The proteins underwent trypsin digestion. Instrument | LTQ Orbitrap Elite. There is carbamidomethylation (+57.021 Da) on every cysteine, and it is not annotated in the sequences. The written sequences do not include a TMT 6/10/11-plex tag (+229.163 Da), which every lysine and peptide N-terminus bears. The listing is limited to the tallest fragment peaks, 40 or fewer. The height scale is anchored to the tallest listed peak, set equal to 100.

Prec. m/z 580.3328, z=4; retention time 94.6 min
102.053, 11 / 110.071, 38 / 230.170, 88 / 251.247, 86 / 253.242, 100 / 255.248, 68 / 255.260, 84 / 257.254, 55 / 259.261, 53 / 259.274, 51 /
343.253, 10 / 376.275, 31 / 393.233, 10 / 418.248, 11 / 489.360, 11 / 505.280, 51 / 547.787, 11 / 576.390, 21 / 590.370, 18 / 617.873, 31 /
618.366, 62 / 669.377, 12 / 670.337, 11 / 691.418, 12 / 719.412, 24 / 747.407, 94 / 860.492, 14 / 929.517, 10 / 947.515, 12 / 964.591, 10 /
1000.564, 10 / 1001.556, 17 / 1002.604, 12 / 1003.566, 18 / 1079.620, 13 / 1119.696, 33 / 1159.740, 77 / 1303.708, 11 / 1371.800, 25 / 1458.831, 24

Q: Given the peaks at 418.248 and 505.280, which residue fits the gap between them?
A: Peak-to-peak difference 87.032; matches serine (S), residue mass 87.032.

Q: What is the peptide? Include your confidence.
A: TSSLEISHDAKDSLK
Certainty: confident, 99%

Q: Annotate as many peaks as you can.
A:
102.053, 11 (Imm-E) / 110.071, 38 (Imm-H) / 230.170, 88 (cleaved tag) / 251.247, 86 (?) / 253.242, 100 (?) / 255.248, 68 (?) / 255.260, 84 (?) / 257.254, 55 (?) / 259.261, 53 (?) / 259.274, 51 (?) /
343.253, 10 (?) / 376.275, 31 (y1) / 393.233, 10 (?) / 418.248, 11 (b2) / 489.360, 11 (y2) / 505.280, 51 (b3) / 547.787, 11 (?) / 576.390, 21 (y3) / 590.370, 18 (a4) / 617.873, 31 (y7 2+) /
618.366, 62 (b4) / 669.377, 12 (?) / 670.337, 11 (?) / 691.418, 12 (y4) / 719.412, 24 (a5) / 747.407, 94 (b5) / 860.492, 14 (b6) / 929.517, 10 (b7-H2O) / 947.515, 12 (b7) / 964.591, 10 (?) /
1000.564, 10 (?) / 1001.556, 17 (?) / 1002.604, 12 (?) / 1003.566, 18 (?) / 1079.620, 13 (?) / 1119.696, 33 (?) / 1159.740, 77 (?) / 1303.708, 11 (?) / 1371.800, 25 (y8) / 1458.831, 24 (y9)

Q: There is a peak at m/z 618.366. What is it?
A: m/z 618.366 is b4: the first 4 residues (TSSL), charge 1+.

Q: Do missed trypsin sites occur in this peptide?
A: 1 skipped, after K11.

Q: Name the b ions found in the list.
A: b2, b3, b4, b5, b6 and b7.

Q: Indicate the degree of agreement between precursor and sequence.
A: Theoretical m/z 580.3347; mass error -3.3 ppm.